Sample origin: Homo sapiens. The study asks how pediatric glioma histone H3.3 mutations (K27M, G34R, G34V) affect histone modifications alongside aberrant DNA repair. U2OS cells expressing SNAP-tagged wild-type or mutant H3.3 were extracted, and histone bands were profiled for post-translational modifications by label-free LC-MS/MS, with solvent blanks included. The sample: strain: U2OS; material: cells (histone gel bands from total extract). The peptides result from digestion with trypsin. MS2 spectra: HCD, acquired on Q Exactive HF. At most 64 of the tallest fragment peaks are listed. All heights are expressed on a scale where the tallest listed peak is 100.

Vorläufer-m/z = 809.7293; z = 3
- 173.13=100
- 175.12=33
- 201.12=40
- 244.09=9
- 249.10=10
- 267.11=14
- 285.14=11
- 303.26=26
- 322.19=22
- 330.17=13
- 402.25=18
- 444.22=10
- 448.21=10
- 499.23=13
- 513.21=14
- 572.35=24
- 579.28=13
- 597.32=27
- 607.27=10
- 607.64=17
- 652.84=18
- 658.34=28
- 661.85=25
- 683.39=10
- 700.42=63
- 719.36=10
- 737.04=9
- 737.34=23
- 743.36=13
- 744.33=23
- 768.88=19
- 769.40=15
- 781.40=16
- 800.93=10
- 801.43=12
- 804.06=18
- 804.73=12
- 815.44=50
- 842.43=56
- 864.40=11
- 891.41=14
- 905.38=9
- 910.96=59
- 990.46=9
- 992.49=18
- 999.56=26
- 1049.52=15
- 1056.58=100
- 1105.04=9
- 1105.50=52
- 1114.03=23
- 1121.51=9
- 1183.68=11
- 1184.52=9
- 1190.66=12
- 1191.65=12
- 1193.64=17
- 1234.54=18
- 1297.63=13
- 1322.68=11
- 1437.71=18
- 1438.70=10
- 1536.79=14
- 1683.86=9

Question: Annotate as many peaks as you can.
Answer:
y(1)+: 175.12
y(3)+: 402.25
y(5)+: 572.35
y(6)+: 700.42
y(7)+: 815.44
y(8)+: 999.56
y(9)+: 1056.58
y(10)+: 1193.64
y(10)++: 597.32
y(11)+: 1322.68
y(11)++: 661.85
y(12)+: 1437.71
y(12)++: 719.36
y(13)+: 1536.79
y(13)++: 768.88
y(14)+: 1683.86
y(14)++: 842.43
y(15)++: 910.96
y(16)++: 992.49
y(17)++: 1049.52
y(18)++: 1114.03
b(2)+: 201.12
b(3)+: 330.17
b(5)+: 607.27
b(6)+: 744.33
b(7)+: 891.41
b(8)+: 990.46
b(9)+: 1105.50
b(10)+: 1234.54
b(14)++: 864.40
y(6)-NH3+: 683.39
y(11)-H2O++: 652.84
y(18)-H2O++: 1105.04
a(2)+: 173.13
a(5)+: 579.28
prec-NH3+++: 804.06
internal EN: 244.09
internal EH-H2O: 249.10
internal EH: 267.11
internal HF: 285.14
internal HFVD: 499.23

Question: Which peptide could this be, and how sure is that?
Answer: SLENYHFVDEHGK[+56.0262]DQGINIR
Confidence: 90%

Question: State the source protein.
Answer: Clathrin interactor 1 (CLINT1, Q14677), residues 110 to 129.

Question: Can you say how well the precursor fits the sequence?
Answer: The m/z should be 809.7278 in theory, so the error is +1.9 ppm.

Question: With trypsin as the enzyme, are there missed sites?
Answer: No missed sites.